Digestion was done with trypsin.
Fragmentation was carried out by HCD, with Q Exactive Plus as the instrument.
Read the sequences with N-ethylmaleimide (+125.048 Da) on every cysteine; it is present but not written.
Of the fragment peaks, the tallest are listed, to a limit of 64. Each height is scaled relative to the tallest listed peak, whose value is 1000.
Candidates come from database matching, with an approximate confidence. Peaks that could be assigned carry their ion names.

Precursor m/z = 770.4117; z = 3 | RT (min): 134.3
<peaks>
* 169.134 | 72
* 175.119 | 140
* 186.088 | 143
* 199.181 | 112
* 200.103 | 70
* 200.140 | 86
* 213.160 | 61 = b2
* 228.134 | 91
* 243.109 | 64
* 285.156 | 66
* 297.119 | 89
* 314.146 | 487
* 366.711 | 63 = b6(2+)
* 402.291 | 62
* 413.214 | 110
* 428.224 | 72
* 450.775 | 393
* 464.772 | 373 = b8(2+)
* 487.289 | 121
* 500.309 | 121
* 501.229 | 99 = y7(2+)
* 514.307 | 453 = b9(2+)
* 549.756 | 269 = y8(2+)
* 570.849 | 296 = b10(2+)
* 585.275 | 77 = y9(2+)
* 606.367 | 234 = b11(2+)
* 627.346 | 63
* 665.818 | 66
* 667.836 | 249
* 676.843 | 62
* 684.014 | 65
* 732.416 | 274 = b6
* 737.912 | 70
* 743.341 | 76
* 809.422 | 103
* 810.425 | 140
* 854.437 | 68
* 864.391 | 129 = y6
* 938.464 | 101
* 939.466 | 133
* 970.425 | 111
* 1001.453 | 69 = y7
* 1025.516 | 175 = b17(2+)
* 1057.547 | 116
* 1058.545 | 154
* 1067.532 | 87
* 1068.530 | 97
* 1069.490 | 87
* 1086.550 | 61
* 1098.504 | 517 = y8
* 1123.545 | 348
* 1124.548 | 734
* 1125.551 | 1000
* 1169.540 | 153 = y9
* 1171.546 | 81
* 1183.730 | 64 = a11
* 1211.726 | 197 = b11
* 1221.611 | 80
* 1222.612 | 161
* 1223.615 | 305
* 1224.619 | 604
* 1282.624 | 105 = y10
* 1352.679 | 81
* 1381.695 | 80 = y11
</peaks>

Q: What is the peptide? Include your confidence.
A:
1. LVERPHPVVLAPHDFCNIK [very high]